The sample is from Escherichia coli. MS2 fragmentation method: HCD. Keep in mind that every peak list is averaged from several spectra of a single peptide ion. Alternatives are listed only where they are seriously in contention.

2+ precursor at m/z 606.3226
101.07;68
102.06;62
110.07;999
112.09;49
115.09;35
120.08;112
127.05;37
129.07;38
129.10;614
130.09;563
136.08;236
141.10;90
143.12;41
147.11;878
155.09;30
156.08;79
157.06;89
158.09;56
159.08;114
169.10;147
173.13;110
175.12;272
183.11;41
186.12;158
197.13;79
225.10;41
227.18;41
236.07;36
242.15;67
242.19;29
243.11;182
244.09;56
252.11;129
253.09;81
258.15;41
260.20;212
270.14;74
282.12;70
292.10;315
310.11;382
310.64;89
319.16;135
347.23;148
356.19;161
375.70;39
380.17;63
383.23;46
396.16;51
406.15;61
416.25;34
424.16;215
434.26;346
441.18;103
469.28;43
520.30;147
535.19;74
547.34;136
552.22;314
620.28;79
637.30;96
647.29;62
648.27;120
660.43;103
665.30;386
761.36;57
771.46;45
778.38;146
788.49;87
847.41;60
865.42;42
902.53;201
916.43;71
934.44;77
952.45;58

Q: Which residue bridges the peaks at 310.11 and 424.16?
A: Between the peaks lies a gap of 114.05, matching asparagine (N), for which the residue mass is 114.04.

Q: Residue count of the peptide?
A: Its length is 11 residues.

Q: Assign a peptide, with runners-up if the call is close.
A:
1. GDHNQLISSIK (confidence 99%)

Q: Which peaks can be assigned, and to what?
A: y1 (147.11), y2 (260.20), y3 (347.23), y4 (434.26), y5 (547.34), y6 (660.43), y7 (788.49), y8 (902.53), y9(2+) (520.30), b3 (310.11), b4 (424.16), b5 (552.22), b6 (665.30), b7 (778.38), b8 (865.42), b9 (952.45), y1-H2O (129.10), y1-NH3 (130.09), y2-H2O (242.19), y4-H2O (416.25), y7-NH3 (771.46), b3-H2O (292.10), b4-H2O (406.15), b5-NH3 (535.19), b6-H2O (647.29), b6-NH3 (648.27), b7-NH3 (761.36), b8-H2O (847.41), b9-H2O (934.44), a3 (282.12), a4 (396.16), a6 (637.30), internal-DH-CO (225.10), internal-LI (227.18), internal-QL (242.15), internal-NQ (243.11), internal-HN (252.11), internal-DH (253.09), internal-NQL (356.19), internal-HNQ (380.17), internal-NQLI (469.28), Imm-Q (101.07), Imm-H (110.07)

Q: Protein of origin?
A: Hydroxyacylglutathione hydrolase GloC (gloC, P75849), residues 166 to 176.

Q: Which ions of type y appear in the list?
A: y1, y2, y3, y4, y5, y6, y7, y8 and y9.

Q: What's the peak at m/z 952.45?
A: The signal at m/z 952.45 corresponds to b9, namely the first 9 residues (GDHNQLISS), charge 1+.

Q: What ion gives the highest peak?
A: The signal at m/z 110.07 is annotated Imm-H: the immonium ion of histidine.